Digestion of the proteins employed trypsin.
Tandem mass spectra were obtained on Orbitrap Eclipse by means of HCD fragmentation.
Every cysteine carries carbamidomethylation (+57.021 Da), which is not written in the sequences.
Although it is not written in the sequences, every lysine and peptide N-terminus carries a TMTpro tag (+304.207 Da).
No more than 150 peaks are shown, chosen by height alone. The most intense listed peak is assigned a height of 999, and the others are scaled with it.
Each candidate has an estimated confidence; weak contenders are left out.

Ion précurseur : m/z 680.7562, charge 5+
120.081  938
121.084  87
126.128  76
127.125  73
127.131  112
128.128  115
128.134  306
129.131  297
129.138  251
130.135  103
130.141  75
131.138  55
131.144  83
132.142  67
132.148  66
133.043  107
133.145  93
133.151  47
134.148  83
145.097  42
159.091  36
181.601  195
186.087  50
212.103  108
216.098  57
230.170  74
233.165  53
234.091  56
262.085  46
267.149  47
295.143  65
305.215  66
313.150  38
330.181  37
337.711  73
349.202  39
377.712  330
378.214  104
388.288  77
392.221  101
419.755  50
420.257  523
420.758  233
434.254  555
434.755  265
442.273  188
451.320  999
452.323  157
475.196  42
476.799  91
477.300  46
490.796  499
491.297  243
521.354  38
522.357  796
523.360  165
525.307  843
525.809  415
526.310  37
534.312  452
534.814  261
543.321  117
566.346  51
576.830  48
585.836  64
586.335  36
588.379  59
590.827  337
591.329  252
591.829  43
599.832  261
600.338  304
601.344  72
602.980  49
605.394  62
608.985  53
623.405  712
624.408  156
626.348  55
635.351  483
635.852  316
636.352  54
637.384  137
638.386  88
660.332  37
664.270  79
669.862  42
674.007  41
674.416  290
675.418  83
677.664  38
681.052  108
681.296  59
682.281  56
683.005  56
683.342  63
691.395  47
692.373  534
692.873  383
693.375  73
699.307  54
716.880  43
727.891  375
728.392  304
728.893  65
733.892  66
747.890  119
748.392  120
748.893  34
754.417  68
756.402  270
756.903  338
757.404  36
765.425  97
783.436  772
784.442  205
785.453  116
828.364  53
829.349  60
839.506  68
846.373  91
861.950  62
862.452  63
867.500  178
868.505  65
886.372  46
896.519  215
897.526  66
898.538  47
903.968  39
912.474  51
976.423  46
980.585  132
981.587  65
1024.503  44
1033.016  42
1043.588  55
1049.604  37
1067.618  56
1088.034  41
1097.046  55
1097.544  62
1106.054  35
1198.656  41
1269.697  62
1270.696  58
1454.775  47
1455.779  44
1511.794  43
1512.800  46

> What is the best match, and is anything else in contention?
HTGPGILSMANAGPNTNGSQFFICTAK
Estimated confidence: very high, 99%

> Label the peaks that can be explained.
y1 451.320
y2 522.357
y3 623.405
y4 783.436
y4++ 392.221
y5 896.519
y6 1043.588
b1 442.273
b2 543.321
b3 600.338
b4++ 349.202
b5 754.417
b5++ 377.712
b6 867.500
b6++ 434.254
b7 980.585
b7++ 490.796
b8 1067.618
b8++ 534.312
b9 1198.656
b9++ 599.832
b10 1269.697
b10++ 635.351
b11++ 692.373
b12 1454.775
b12++ 727.891
b13 1511.794
b13++ 756.402
b15++ 861.950
b16++ 912.474
y3-H2O 605.394
y4-H2O 765.425
b2-H2O 525.307
b8-H2O 1049.604
b9-H2O++ 590.827
b10-H2O++ 626.348
b13-NH3++ 747.890
b16-NH3++ 903.968
b19-NH3++ 1033.016
b20-NH3++ 1097.046
a6 839.506
int(AN) 186.087
int(PN) 212.103
int(NT) 216.098
int(CT-CO) 234.091
int(CT) 262.085
int(FF-CO) 267.149
int(FF) 295.143
int(PNT) 313.150
F immonium 120.081
C(cam) immonium 133.043
cleaved tag 305.215
reporter ion 126.128
reporter ion 127.125
reporter ion 127.131
reporter ion 128.128
reporter ion 128.134
reporter ion 129.131
reporter ion 129.138
reporter ion 130.135
reporter ion 130.141
reporter ion 131.138
reporter ion 131.144
reporter ion 132.142
reporter ion 132.148
reporter ion 133.145
reporter ion 133.151
reporter ion 134.148
F immonium M+1 121.084
b5++ M+1 378.214
b6++ M+1 434.755
y1 M+1 452.323
b7++ M+1 491.297
y2 M+1 523.360
b2-H2O M+1 526.310
b8++ M+1 534.814
b9-H2O++ M+1 591.329
b9-H2O++ M+2 591.829
b3 M+1 601.344
y3 M+1 624.408
b10++ M+1 635.852
b10++ M+2 636.352
b11++ M+1 692.873
b11++ M+2 693.375
b12++ M+1 728.392
b12++ M+2 728.893
b13-NH3++ M+1 748.392
b13-NH3++ M+2 748.893
b13++ M+1 756.903
b13++ M+2 757.404
y4 M+1 784.442
b15++ M+1 862.452
b6 M+1 868.505
y5 M+1 897.526
b7 M+1 981.587
b20-NH3++ M+1 1097.544
b10 M+1 1270.696
b12 M+1 1455.779
b13 M+1 1512.800

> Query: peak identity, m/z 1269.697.
It is b10 at m/z 1269.697: the first 10 residues (HTGPGILSMA), charge 1+.